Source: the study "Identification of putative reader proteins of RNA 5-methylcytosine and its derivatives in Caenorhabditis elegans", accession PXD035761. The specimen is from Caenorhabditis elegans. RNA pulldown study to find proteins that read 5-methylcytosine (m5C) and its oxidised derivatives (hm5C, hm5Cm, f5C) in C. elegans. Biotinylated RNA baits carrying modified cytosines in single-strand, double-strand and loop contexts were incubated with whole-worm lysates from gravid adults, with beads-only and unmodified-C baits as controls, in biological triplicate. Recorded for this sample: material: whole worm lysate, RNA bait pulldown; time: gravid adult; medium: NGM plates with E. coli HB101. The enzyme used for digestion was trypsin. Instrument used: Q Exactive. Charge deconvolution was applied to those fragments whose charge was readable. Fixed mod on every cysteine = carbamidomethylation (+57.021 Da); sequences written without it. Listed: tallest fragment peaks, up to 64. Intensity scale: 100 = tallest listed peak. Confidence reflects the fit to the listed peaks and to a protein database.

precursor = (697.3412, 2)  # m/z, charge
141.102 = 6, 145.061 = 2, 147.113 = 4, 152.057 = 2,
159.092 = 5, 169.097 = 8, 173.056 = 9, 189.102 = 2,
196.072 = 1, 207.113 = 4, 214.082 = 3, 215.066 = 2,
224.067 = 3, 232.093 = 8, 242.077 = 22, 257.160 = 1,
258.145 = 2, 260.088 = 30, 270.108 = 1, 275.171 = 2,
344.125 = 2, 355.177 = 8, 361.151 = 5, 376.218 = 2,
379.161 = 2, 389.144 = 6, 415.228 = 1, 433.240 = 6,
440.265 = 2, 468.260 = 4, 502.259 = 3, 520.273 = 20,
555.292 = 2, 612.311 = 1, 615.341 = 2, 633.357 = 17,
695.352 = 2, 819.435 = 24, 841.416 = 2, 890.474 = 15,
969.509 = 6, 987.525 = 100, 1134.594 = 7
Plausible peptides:
  DGSFPAWLSGTQK, 99%
PTMs: none | Formula: C63H92N16O20 | Precursor mass error: +0.3 ppm | Intensity explained: 91% | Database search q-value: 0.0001 | Taxon: Caenorhabditis elegans | Residues the ladder does not order: D1-G2
Peaks accounted for:
PA-CO internal 141.102
a2 145.061
y1 147.113
immonium W 159.092
PA internal 169.097
b2 173.056
a3 232.093
b3-H2O 242.077
y2-H2O 257.160
y2-NH3 258.145
b3 260.088
y2 275.171
PAW internal 355.177
y3 376.218
b4-H2O 389.144
y4-H2O 415.228
y4 433.240
PAWL internal 468.260
y5-H2O 502.259
y5 520.273
PAWLS internal 555.292
PAWLSG internal 612.311
y6-H2O 615.341
y6 633.357
y7 819.435
y8 890.474
y9-H2O 969.509
y9 987.525
y10 1134.594